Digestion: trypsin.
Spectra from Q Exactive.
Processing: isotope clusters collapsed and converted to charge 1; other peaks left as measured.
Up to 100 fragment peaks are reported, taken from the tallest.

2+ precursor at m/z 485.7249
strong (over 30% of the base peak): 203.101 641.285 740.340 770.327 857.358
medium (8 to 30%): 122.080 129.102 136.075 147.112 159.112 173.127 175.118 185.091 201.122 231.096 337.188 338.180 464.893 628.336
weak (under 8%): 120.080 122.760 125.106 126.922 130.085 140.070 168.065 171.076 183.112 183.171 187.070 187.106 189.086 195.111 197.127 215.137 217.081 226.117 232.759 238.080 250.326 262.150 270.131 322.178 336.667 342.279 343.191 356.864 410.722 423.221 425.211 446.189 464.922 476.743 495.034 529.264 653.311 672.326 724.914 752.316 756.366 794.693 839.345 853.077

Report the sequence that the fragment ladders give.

Precursor m/z 485.7249 at 2+ works out to 969.435 Da neutral mass.

Here is the y series, read from the C-terminus and starting from water plus a proton (19.018):
y1 175.118: +156.100 = R
y2 262.150: +87.032 = S
y3 425.211: +163.061 = Y
y5 641.285: +216.074 = a gap consistent with C + L/I, or D + T, or E + S
y6 770.327: +129.042 = E
y7 857.358: +87.031 = S
Taking the last y ion from MH+ leaves 113.08 = L/I

Putting the steps together: LSE[216.074 Da]YSR. This is not a full sequence. L = Leu or Ile.

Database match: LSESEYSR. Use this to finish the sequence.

216.074: SE, 216.075 by calculation
Total: 969.440 Da calculated, 969.435 Da from the precursor.

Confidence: 0.90
Peaks accounted for:
y7 857.36
y6 770.33
y5 641.29
b2 201.12
y1 175.12
Imm-Y 136.08
a2 173.13
y3 425.21
b2-H2O 183.11
y6-H2O 752.32
y2 262.15
y7-H2O 839.35